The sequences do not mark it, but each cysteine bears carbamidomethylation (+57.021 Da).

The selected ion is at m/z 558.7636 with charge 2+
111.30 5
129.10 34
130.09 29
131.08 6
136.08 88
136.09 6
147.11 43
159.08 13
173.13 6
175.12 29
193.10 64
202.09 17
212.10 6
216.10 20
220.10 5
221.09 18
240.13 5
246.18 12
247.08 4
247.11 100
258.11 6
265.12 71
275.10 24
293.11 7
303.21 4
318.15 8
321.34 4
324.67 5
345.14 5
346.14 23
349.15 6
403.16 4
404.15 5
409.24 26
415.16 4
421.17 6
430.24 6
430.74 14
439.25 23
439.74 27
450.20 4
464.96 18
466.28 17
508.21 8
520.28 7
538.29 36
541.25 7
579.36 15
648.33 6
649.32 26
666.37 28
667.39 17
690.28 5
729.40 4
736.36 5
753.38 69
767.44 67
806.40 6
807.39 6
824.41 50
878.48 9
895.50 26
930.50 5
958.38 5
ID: EYASQEYVK
Reliability: 99%
Mods: none
Elemental formula: C50H73N11O18
Calculated monoisotopic mass: 1115.5135 Da
Precursor mass error: -0.8 ppm
Share of listed intensity explained: 53%
From protein: Serine/threonine-protein kinase PLK4 (PLK4, O00444)
Protein positions: 626-634
Neutral mass: 1115.513 Da
Ions assigned: y1-H2O 129.10, y1-NH3 130.09, int. AS-CO 131.08, immonium Y 136.08, y1 147.11, int. AS 159.08, int. SQ 216.10, y2 246.18, int. QE 258.11, a2 265.12, b2-H2O 275.10, b2 293.11, y5-H2O(2+) 324.67, int. SQE 345.14, b3-H2O 346.14, int. QEY-H2O 403.16, y3 409.24, int. QEY 421.17, int. YASQ 450.20, int. SQEY 508.21, y4-H2O 520.28, y4 538.29, y5-H2O 648.33, y5-NH3 649.32, b6-H2O 690.28, y6-NH3 736.36, y6 753.38, y7-H2O 806.40, y7-NH3 807.39, y7 824.41

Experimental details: Source organism: Homo sapiens. Protease: trypsin. Method used for fragmentation: HCD.